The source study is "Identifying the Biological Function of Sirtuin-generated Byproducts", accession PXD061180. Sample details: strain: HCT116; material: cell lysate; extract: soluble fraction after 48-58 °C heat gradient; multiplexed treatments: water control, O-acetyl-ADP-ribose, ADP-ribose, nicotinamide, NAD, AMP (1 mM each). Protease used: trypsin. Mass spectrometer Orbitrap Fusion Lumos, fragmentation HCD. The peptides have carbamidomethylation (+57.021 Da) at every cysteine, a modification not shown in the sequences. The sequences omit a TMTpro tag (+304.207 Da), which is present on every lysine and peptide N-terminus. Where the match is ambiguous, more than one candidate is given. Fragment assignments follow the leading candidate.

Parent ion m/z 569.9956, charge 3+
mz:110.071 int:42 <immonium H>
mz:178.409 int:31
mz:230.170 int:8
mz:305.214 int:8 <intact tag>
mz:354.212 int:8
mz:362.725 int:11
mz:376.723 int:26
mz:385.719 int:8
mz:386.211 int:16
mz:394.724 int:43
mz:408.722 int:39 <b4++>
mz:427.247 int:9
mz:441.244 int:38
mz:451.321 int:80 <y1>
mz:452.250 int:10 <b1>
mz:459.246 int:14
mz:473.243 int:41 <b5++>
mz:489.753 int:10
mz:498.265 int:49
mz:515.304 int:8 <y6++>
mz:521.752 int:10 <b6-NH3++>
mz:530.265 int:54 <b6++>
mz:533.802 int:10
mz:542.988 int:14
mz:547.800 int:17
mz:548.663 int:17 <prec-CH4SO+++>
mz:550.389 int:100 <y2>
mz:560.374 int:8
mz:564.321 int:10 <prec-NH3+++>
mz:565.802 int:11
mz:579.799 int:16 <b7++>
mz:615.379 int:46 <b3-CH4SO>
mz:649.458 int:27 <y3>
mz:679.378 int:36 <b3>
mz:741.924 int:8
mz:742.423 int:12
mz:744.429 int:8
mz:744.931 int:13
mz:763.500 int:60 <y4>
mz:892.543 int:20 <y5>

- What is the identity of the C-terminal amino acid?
  K, lysine.

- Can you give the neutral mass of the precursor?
  In daltons, 1706.965, from (m/z − 1.00728) × 3.

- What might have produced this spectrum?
  M(+15.99)LNHENVVK (prob. 99%)

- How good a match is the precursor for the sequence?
  The calculated m/z equals 569.9951; accordingly, the error equals +0.9 ppm.

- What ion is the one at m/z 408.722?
  The peak at m/z 408.722 comes from b4++, that is, the first 4 residues (MLNH), charge 2+.